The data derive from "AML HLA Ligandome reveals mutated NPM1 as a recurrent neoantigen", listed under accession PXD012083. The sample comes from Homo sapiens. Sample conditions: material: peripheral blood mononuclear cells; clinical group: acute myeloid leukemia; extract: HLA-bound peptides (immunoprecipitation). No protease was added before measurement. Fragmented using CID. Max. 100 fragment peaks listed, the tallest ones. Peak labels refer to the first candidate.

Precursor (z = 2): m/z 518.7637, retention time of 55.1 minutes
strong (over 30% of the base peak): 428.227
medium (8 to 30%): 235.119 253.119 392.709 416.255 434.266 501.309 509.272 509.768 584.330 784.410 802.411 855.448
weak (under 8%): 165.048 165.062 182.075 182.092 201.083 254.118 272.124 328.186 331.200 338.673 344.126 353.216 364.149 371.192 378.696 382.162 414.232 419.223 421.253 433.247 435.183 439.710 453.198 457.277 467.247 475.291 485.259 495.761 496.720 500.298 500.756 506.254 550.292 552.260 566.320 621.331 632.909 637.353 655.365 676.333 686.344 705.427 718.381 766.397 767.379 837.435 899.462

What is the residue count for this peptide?
Number of residues: 9.

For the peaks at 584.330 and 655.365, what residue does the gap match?
Peak-to-peak difference 71.035; matches alanine (A), residue mass 71.037.

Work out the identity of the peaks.
235.119 = b2, 253.119 = y2, 272.124 = internal-AEA, 328.186 = b6++, 364.149 = y3-H2O, 371.192 = internal-VAEA, 382.162 = y3, 392.709 = b7++, 419.223 = b8-H2O++, 421.253 = internal-HLVA, 428.227 = b8++, 453.198 = y4, 467.247 = b4-H2O, 485.259 = b4, 566.320 = b5-H2O, 584.330 = b5, 637.353 = b6-H2O, 655.365 = b6, 766.397 = b7-H2O, 784.410 = b7, 802.411 = y7, 837.435 = b8-H2O, 855.448 = b8, 899.462 = y8

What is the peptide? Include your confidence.
HPHLVAEAY [99%]

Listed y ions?
y2, y3, y4, y7 and y8.

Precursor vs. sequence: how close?
The expected m/z is 518.7642, making the error -0.9 ppm.

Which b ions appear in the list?
b2, b4, b5, b6, b7 and b8.